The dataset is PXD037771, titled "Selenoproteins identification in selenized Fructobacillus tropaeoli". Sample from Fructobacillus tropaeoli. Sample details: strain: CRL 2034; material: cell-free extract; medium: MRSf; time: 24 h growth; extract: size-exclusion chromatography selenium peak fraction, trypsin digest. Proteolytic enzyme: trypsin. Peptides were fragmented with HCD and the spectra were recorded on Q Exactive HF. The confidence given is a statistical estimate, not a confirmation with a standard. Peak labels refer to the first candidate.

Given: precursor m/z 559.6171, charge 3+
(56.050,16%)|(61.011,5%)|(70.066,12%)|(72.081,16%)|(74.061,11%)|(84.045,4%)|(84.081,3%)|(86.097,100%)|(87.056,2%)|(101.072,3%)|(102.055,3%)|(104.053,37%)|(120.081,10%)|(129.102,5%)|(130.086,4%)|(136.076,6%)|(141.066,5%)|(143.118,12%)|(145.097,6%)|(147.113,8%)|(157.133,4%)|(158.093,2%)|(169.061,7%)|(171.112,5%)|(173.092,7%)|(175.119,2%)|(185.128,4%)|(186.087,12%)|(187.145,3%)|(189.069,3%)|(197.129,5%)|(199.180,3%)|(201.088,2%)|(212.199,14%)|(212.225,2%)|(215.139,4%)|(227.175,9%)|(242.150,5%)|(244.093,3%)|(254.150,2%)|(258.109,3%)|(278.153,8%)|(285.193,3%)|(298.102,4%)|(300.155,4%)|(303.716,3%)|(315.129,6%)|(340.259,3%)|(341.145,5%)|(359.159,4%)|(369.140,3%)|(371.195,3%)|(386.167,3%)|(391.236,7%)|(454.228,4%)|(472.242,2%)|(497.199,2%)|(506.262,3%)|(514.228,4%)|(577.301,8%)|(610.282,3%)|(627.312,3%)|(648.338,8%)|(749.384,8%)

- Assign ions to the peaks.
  {"y1(2+)": 74.06, "imm(E-H2O)": 84.05, "imm(K-NH3)": 84.08, "imm(L/I)": 86.10, "imm(N)": 87.06, "imm(E)": 102.06, "imm(M)": 104.05, "y1-H2O": 129.10, "y1-NH3": 130.09, "GI-CO internal": 143.12, "TA-CO internal": 145.10, "y1": 147.11, "a2": 158.09, "b2-NH3": 169.06, "GI internal": 171.11, "TA internal": 173.09, "b2": 186.09, "LT-CO internal": 187.15, "MG internal": 189.07, "LT-H2O internal": 197.13, "EA internal": 201.09, "LT internal": 215.14, "AGI internal": 242.15, "NE internal": 244.09, "AAD internal": 258.11, "y2": 278.15, "b3-NH3": 298.10, "ADL internal": 300.16, "b3": 315.13, "TAAD internal": 359.16, "b4-NH3": 369.14, "AADL internal": 371.20, "b4": 386.17, "y3": 391.24, "b6-NH3": 497.20, "y4": 506.26, "b6": 514.23, "y5": 577.30, "b7-NH3": 610.28, "b7": 627.31, "y6": 648.34, "y7": 749.38}

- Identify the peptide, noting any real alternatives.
  ANEAAGIMGLTAADLMK [99%]